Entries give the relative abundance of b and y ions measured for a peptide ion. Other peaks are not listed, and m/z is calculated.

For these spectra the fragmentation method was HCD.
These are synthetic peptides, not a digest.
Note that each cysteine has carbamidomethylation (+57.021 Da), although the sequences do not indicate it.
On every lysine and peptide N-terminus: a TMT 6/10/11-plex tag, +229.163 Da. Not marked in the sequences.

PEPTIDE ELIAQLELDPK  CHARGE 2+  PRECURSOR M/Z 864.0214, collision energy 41
359.213 43 b1
376.276 13 y1
472.297 44 b2
473.328 100 y2
585.381 27 b3
588.355 2 y3
656.418 19 b4
701.440 1 y4
784.477 17 b5
830.482 1 y5
897.561 5 b6
1026.603 5 b7
1254.714 4 b9

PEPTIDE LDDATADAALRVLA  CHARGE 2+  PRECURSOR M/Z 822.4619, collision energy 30
343.254 29 b1
458.281 38 b2
573.308 78 b3
642.430 7 y6
644.345 8 b4
671.862 43 b11(2+)
713.467 100 y7
721.396 19 b12(2+)
777.938 46 b13(2+)
816.430 6 b6
828.494 6 y8
899.531 7 y9
931.457 74 b7
1000.579 9 y10
1002.494 11 b8
1071.616 58 y11
1073.531 14 b9
1186.643 34 y12
1301.670 16 y13

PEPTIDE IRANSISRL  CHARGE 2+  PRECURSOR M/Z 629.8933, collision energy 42
132.102 8 y1
288.203 10 y2
342.721 8 b4(2+)
343.254 27 b1
375.235 13 y3
386.237 36 b5(2+)
442.779 16 b6(2+)
458.770 5 y8(2+)
486.295 27 b7(2+)
488.319 4 y4
499.355 14 b2
564.346 100 b8(2+)
570.393 7 b3
575.351 9 y5
684.435 5 b4
689.394 9 y6
760.431 27 y7
771.467 15 b5
884.552 11 b6
916.532 3 y8
971.584 41 b7